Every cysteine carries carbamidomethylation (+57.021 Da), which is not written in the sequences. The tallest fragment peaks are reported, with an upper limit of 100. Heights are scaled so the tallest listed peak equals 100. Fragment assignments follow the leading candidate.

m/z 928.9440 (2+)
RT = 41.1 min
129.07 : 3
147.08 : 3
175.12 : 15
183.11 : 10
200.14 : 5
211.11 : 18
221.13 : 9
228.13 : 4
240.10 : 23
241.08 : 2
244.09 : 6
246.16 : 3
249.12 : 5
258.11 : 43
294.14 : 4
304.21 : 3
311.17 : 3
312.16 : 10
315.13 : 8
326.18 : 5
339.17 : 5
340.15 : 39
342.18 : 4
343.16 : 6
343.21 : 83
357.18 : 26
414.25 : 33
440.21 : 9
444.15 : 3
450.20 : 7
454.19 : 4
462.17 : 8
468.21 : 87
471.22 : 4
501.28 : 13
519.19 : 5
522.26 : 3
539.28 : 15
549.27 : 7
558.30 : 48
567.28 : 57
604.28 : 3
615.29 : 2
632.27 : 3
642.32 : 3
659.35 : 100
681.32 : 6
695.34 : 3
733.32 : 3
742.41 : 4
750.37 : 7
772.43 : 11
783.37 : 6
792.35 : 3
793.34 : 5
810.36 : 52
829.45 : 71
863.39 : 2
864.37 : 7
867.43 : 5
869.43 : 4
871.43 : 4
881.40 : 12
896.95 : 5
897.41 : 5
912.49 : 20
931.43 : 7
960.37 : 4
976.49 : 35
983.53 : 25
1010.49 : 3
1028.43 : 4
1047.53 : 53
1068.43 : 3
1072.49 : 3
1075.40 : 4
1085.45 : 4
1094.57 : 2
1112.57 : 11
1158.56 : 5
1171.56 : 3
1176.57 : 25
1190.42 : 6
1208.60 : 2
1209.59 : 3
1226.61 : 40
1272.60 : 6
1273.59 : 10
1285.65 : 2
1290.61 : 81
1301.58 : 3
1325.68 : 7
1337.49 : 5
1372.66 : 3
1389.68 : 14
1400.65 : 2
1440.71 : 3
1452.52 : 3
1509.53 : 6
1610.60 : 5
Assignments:
m/z 175.12: y1
m/z 183.11: a2
m/z 200.14: int. QV-CO
m/z 211.11: b2
m/z 228.13: int. QV
m/z 240.10: int. EQ-H2O
m/z 244.09: int. NE
m/z 246.16: y2
m/z 258.11: int. EQ
m/z 312.16: a3
m/z 315.13: int. NEA
m/z 326.18: y3-NH3
m/z 339.17: int. VEQ-H2O
m/z 340.15: b3
m/z 342.18: int. QVN
m/z 343.16: int. VNE
m/z 343.21: y3
m/z 357.18: int. VEQ
m/z 414.25: y4
m/z 440.21: a4
m/z 450.20: b4-H2O
m/z 462.17: int. NEAM[Oxidation]
m/z 468.21: b4
m/z 471.22: int. EQVN
m/z 501.28: y5
m/z 539.28: a5
m/z 549.27: b5-H2O
m/z 558.30: y6
m/z 567.28: b5
m/z 642.32: y7-NH3
m/z 659.35: y7
m/z 681.32: b6
m/z 695.34: y14++
m/z 750.37: y15-H2O++
m/z 772.43: y8
m/z 792.35: b7-H2O
m/z 793.34: b7-NH3
m/z 810.36: b7
m/z 829.45: y9
m/z 863.39: b8-H2O
m/z 864.37: b8-NH3
m/z 881.40: b8
m/z 896.95: precursor-CH4SO++
m/z 912.49: y10-CH4SO
m/z 976.49: y10
m/z 983.53: y11-CH4SO
m/z 1028.43: b9
m/z 1047.53: y11
m/z 1068.43: b10-NH3
m/z 1085.45: b10
m/z 1112.57: y12-CH4SO
m/z 1158.56: y12-H2O
m/z 1176.57: y12
m/z 1226.61: y13-CH4SO
m/z 1272.60: y13-H2O
m/z 1273.59: y13-NH3
m/z 1290.61: y13
m/z 1325.68: y14-CH4SO
m/z 1372.66: y14-NH3
m/z 1389.68: y14
Best hit: [Gln->pyro-Glu]-QVEQVNEAM[Oxidation]GITGSAPAR (0.99)
Mass error: +0.0 ppm
Explained intensity: 89%
Source protein: DNA-directed RNA polymerase subunit beta' (rpoC2, P73334)
Organism: Synechocystis sp.
Observed mass: 1855.873 Da
Residues the ladder does not order: Q1-V2

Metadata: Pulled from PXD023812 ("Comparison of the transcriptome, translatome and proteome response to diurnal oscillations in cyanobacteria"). Derived from Synechocystis sp. PCC 6803 substr. GT-I. Conditions of this sample: strain: PCC 6803 substrain GT-I; material: cells; medium: BG-11; setting: turbidostat photobioreactor, artificial day-night light regime, 7% CO2. The digestion used trypsin. Fragmentation: HCD; instrument: Q Exactive HF.